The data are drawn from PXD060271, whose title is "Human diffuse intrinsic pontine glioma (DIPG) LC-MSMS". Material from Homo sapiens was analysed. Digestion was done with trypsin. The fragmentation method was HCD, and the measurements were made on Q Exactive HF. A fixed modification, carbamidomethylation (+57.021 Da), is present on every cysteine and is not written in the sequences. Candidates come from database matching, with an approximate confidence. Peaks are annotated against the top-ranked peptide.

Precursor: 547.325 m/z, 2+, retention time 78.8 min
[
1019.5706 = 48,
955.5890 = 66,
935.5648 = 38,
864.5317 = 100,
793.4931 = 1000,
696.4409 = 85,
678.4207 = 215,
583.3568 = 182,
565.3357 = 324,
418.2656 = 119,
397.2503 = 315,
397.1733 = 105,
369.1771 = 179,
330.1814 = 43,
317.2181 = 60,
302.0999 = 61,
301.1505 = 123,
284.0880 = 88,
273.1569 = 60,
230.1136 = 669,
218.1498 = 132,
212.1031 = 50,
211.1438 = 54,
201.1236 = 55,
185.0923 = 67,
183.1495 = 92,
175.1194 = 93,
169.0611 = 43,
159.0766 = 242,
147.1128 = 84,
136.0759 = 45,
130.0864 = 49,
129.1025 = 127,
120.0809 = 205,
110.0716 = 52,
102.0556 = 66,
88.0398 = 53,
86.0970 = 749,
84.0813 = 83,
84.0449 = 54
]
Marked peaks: 175.1194 y1 | 583.3568 y5 | 696.4409 y6 | 793.4931 y7 | 397.2503 y7 2+ | 864.5317 y8 | 935.5648 y9 | 159.0766 b2 | 230.1136 b3 | 301.1505 b4 | 212.1031 b3-H2O | 273.1569 a4 | 183.1495 PI-CO internal | 211.1438 PI internal | 86.0970 imm L/I
Assignment: TGAAPIID(-h2o)VVR
Probability correct: 0.85
Not ruled out: none in contention
Share of listed intensity explained: 61% | Backbone bonds with an ion: 6 of 10 | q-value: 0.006 | Precursor neutral mass: 1092.635 Da